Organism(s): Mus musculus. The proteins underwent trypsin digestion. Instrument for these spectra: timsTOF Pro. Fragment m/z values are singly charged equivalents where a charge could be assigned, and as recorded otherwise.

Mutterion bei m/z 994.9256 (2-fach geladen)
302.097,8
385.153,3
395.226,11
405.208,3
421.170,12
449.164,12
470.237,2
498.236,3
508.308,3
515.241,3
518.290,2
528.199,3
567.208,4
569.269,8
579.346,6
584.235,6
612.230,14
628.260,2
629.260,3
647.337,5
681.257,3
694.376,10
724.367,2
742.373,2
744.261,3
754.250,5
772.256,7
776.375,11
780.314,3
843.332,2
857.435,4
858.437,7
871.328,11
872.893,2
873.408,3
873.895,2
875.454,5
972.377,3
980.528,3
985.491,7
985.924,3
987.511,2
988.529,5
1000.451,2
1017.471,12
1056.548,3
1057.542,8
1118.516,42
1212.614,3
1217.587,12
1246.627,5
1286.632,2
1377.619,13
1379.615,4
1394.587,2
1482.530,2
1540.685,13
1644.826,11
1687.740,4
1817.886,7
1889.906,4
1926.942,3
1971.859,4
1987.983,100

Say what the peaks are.
302.097 is b3, 395.226 is y3, 421.170 is a4, 449.164 is b4, 508.308 is y4, 579.346 is y5, 584.235 is a5, 612.230 is b5, 694.376 is y6, 744.261 is a6, 754.250 is b6-H2O, 772.256 is b6, 843.332 is a7, 857.435 is y7, 871.328 is b7, 872.893 is y14++, 972.377 is b8, 985.924 is p-H2O++, 1000.451 is y8-NH3, 1017.471 is y8, 1118.516 is y9, 1217.587 is y10, 1377.619 is y11, 1540.685 is y12, 1687.740 is y13

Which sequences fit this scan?
DEGFYC(cam)VTC(cam)YDALFTK, probability 99%

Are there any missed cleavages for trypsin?
It has none.

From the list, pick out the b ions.
b3, b4, b5, b6, b7 and b8.

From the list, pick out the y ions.
y3, y4, y5, y6, y7, y8, y9, y10, y11, y12, y13 and y14.